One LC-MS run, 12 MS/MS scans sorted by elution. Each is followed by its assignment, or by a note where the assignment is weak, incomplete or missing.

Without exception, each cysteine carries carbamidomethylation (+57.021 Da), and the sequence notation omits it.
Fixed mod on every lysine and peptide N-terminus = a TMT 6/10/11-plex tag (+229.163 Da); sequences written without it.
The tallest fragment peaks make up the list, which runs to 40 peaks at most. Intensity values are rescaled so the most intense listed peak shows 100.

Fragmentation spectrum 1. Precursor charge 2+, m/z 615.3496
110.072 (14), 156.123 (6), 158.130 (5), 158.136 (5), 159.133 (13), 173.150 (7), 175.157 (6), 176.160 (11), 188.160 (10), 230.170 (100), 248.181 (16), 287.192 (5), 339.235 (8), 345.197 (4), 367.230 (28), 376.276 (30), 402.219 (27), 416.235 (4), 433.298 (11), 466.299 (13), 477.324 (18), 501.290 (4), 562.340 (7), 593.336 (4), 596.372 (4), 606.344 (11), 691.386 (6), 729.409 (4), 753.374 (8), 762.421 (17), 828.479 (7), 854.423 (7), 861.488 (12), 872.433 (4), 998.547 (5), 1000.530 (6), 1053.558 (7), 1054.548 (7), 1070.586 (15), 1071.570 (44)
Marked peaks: 376.276: y1 | 477.324: y2 | 729.409: y4 | 828.479: y5 | 287.192: b1 | 402.219: b2 | 501.290: b3 | 753.374: b5 | 854.423: b6 | 596.372: y3-H2O | 606.344: precursor-H2O++ | 110.072: imm H | 230.170: whole tag
Potential peptides: {"GDVDHTK": "90%"}
Explained intensity: 46%
Protein match: Hydroxysteroid (11-beta) dehydrogenase 1-like a (LOC100703009, A0A669BPX0)
Measured neutral mass: 1228.685 Da

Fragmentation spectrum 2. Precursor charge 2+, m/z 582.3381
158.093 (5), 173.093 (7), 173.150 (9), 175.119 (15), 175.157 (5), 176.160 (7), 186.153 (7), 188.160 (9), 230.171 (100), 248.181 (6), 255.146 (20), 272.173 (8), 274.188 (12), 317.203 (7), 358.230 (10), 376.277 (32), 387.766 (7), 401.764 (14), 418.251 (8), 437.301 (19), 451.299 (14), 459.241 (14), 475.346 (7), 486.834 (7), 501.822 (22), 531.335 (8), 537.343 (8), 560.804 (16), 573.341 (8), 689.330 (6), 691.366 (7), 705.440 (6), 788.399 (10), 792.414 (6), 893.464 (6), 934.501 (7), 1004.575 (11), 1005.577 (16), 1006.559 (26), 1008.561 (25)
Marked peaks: 376.277: y1 | 475.346: y2 | 705.440: y4 | 459.241: b3 | 689.330: b5 | 788.399: b6 | 230.171: whole tag
Potential peptides: {"GGDETVK": "85%"}
Explained intensity: 33%
Protein match: DNA primase (PRIM1, A0A669C2K0)
Measured neutral mass: 1162.662 Da

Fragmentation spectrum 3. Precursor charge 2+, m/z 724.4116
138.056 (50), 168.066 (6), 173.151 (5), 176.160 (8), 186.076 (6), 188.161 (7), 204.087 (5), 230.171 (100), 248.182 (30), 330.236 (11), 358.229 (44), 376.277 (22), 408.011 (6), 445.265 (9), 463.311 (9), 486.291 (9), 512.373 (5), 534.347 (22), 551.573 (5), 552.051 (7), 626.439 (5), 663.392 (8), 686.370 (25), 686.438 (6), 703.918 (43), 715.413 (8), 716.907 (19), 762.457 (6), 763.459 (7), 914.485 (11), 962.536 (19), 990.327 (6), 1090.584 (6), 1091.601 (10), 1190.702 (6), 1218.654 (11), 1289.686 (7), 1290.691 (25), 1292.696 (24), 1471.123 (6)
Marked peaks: 376.277: y1 | 463.311: y2 | 534.347: y3 | 663.392: y4 | 762.457: y5 | 962.536: y7 | 1090.584: y8 | 358.229: b1 | 486.291: b2 | 686.370: b4 | 914.485: b6 | 330.236: a1 | 715.413: precursor-H2O++ | 230.171: whole tag
Potential peptides: {"QQAEVEASK": "99%"}
Explained intensity: 48%
Protein match: Vacuolar protein sorting 13 homolog A (VPS13A, I3KCA7)
Measured neutral mass: 1446.809 Da

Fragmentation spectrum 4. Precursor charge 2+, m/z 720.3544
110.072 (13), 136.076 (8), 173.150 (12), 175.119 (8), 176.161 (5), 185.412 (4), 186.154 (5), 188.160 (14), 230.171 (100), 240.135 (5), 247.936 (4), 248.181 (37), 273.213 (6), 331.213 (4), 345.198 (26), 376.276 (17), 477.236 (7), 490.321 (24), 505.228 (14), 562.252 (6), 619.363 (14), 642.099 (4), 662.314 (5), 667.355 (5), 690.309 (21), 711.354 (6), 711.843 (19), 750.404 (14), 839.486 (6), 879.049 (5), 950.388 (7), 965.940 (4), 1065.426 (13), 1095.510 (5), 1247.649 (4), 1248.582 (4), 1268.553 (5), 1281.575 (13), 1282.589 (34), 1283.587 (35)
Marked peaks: 376.276: y1 | 490.321: y2 | 619.363: y3 | 750.404: y4 | 1095.510: y7 | 345.198: b1 | 505.228: b2 | 562.252: b3 | 690.309: b4 | 950.388: b6 | 477.236: a2 | 662.314: a4 | 711.354: precursor-H2O++ | 711.843: precursor-NH3++ | 230.171: whole tag
Potential peptides: {"DCGQMENK": "99%"}
Explained intensity: 53%
Protein match: UBX domain protein 7 (UBXN7, A0A669CFP0)
Measured neutral mass: 1438.694 Da

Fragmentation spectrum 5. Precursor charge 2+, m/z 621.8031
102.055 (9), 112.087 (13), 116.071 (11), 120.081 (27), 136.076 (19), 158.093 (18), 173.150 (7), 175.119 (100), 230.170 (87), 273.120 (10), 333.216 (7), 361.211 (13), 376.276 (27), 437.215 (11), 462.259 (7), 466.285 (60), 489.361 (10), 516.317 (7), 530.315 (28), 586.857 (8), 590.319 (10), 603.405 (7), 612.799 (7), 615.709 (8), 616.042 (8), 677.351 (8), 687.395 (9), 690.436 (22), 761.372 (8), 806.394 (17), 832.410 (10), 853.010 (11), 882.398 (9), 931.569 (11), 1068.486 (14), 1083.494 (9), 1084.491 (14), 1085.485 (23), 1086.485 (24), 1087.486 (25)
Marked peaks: 175.119: y1 | 437.215: y3 | 882.398: y7 | 361.211: b1 | 462.259: b2 | 590.319: b3 | 677.351: b4 | 806.394: b5 | 1068.486: b7 | 158.093: y1-NH3 | 273.120: y2-NH3 | 333.216: a1 | 612.799: precursor-H2O++ | 102.055: imm E | 112.087: imm R-NH3 | 120.081: imm F | 230.170: whole tag
Potential peptides: {"MTQSEFDR": "99%"}
Explained intensity: 50%
Protein match: Endophilin-B1 (SH3GLB1, I3JAQ9)
Measured neutral mass: 1241.592 Da

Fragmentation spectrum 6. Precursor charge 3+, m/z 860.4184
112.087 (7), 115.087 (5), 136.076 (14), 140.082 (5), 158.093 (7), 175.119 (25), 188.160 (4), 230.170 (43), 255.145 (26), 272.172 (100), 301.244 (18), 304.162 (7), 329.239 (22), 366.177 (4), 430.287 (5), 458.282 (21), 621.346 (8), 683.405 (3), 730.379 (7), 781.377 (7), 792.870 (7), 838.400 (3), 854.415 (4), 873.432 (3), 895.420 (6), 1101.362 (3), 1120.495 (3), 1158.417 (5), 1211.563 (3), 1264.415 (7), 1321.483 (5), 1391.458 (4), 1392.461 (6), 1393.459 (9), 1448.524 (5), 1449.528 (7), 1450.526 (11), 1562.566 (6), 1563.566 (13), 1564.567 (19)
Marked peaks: 175.119: y1 | 304.162: y2 | 873.432: y7 | 1120.495: y9 | 730.379: b12++ | 158.093: y1-NH3 | 683.405: b4-NH3 | 854.415: precursor-H2O+++ | 112.087: imm R-NH3 | 230.170: whole tag
Potential peptides: {"SVQRPAQFGGSDCSPELTEER": "60%"}
Measured neutral mass: 2578.233 Da

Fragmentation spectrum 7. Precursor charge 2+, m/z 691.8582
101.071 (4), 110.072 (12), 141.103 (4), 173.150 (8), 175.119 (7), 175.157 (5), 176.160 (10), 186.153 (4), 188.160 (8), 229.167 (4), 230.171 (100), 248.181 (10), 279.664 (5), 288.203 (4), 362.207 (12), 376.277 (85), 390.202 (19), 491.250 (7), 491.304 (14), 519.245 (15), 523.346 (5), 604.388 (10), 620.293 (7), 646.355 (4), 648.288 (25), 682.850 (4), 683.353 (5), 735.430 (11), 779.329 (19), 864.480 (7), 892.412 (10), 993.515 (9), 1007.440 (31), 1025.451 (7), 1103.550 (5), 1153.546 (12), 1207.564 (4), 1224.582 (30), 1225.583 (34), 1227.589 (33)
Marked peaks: 376.277: y1 | 491.304: y2 | 604.388: y3 | 735.430: y4 | 864.480: y5 | 993.515: y6 | 390.202: b1 | 519.245: b2 | 648.288: b3 | 779.329: b4 | 892.412: b5 | 1007.440: b6 | 362.207: a1 | 491.250: a2 | 620.293: a3 | 682.850: precursor-H2O++ | 230.171: whole tag | 683.353: precursor-H2O++ M+1
Potential peptides: {"CEEMLDK": "99%"}
Explained intensity: 64%
Protein match: Core histone macro-H2A (MACROH2A1, A0A669D736)
Measured neutral mass: 1381.702 Da

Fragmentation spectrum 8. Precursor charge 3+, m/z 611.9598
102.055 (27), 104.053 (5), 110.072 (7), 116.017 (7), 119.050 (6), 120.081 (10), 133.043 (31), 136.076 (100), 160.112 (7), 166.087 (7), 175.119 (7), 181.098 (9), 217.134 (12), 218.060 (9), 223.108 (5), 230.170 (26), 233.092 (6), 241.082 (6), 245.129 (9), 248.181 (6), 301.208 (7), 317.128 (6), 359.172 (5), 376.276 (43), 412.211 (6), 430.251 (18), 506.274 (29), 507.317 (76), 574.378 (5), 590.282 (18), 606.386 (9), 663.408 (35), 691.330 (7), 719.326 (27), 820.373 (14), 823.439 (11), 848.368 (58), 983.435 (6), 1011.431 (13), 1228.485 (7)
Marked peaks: 376.276: y1 | 507.317: y2 | 606.386: y3 | 663.408: y4 | 823.439: y5 | 301.208: b1 | 430.251: b2 | 590.282: b3 | 719.326: b4 | 848.368: b5 | 1011.431: b6 | 1228.485: b8 | 691.330: a4 | 820.373: a5 | 983.435: a6 | 218.060: int CG | 317.128: int CGV | 102.055: imm E | 104.053: imm M | 133.043: imm C(cam) | 136.076: imm Y | 230.170: whole tag
Potential peptides: {"AECEEYCGVMK": "99%"}
Explained intensity: 79%
Protein match: Protein AMBP (ambp, I3J7Q1)
Measured neutral mass: 1832.858 Da

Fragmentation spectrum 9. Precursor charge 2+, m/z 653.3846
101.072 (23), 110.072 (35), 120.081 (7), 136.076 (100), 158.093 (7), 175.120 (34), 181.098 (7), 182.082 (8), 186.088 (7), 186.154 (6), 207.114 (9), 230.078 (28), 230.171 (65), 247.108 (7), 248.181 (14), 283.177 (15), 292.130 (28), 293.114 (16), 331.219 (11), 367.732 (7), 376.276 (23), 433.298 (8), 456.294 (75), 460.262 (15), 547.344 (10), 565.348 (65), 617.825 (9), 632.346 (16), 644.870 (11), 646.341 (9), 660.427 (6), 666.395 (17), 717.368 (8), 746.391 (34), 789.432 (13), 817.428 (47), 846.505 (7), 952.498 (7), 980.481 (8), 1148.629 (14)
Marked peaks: 376.276: y1 | 433.298: y2 | 547.344: y3 | 660.427: y4 | 846.505: y5 | 331.219: b1 | 460.262: b2 | 646.341: b3 | 644.870: precursor-NH3++ | 230.171: whole tag
Potential peptides: {"TEWLNGK": "90%"}
Explained intensity: 20%
Protein match: Peptidyl-prolyl cis-trans isomerase (PPIF, A0A669BBY6)
Measured neutral mass: 1304.755 Da

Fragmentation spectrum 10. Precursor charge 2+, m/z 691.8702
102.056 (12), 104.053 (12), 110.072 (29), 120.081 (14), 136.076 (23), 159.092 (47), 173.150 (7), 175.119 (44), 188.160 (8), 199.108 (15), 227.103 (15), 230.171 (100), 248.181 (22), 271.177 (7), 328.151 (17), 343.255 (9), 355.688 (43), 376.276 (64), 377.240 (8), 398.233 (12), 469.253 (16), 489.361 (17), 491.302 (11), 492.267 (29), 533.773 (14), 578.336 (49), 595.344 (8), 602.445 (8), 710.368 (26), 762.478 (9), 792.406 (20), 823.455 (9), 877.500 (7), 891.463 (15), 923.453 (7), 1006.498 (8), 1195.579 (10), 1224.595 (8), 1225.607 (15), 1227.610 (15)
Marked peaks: 175.119: y1 | 1006.498: y10 | 377.240: b1 | 492.267: b2 | 792.406: b6 | 923.453: b7 | 271.177: y2-NH3 | 104.053: imm M | 120.081: imm F | 230.171: whole tag
Potential peptides: {"FDVGSGMATIR": "99%"}
Explained intensity: 31%
Protein match: Heparan sulfate proteoglycan 2 (HSPG2, A0A669DVJ5)
Measured neutral mass: 1381.726 Da
Probable second peptide in the scan: LHDDINEEWISDK (3+), giving 376.276: y1 | 491.302: y2 | 578.336: y3 | 595.344: b3 | 710.368: b4 | 823.455: b5 | 877.500: y5 | 1195.579: b8

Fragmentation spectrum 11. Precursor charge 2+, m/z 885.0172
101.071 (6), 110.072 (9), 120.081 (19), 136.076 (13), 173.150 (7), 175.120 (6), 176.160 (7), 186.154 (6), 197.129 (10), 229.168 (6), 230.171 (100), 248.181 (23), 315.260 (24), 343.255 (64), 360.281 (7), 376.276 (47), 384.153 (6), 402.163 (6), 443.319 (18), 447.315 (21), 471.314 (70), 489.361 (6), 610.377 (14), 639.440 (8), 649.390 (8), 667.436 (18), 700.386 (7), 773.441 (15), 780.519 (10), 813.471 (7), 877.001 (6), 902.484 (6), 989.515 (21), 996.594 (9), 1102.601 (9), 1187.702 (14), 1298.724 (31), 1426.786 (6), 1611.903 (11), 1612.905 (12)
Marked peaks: 376.276: y1 | 447.315: y2 | 610.377: y3 | 773.441: y4 | 902.484: y5 | 989.515: y6 | 1102.601: y7 | 1298.724: y9 | 1426.786: y10 | 343.255: b1 | 471.314: b2 | 667.436: b4 | 780.519: b5 | 996.594: b7 | 315.260: a1 | 443.319: a2 | 639.440: a4 | 197.129: int PV | 101.071: imm Q | 136.076: imm Y | 230.171: whole tag
Potential peptides: {"LQPVISEYYAK": "99%"}
Explained intensity: 75%
Measured neutral mass: 1768.020 Da

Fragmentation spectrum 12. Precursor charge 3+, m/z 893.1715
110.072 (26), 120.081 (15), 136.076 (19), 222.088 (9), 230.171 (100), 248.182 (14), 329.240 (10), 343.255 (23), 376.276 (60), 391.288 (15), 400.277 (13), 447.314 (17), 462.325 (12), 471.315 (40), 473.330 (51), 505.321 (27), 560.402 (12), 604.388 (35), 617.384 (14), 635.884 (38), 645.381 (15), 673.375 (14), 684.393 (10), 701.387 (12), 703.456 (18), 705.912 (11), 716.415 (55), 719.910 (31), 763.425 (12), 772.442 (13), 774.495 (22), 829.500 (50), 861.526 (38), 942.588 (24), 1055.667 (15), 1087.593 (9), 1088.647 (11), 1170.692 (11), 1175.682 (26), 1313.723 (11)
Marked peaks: 376.276: y1 | 505.321: y2 | 604.388: y3 | 703.456: y4 | 774.495: y5 | 861.526: y6 | 1088.647: y8 | 1175.682: y9 | 400.277: b2 | 645.381: b5 | 716.415: b6 | 829.500: b7 | 942.588: b8 | 1055.667: b9 | 1170.692: b10 | 1087.593: y19-NH3++ | 617.384: a5 | 230.171: whole tag
Potential peptides: {"AVSTGAIILDM[Oxidation]NASNLSAVVEK": "98%"}
Explained intensity: 57%
Protein match: Anion exchange protein (SLC4A1, I3IWJ6)
Measured neutral mass: 2676.493 Da

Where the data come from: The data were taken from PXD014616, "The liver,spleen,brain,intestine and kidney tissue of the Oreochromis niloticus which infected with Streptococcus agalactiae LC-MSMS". Material from Oreochromis niloticus niloticus was analysed. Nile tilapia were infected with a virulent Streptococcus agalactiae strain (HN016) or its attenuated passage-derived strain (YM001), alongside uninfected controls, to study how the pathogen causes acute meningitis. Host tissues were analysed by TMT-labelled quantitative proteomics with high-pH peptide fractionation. Conditions of this sample: fraction: 5. The proteins were cleaved with trypsin. Fragmentation: HCD; instrument: Q Exactive.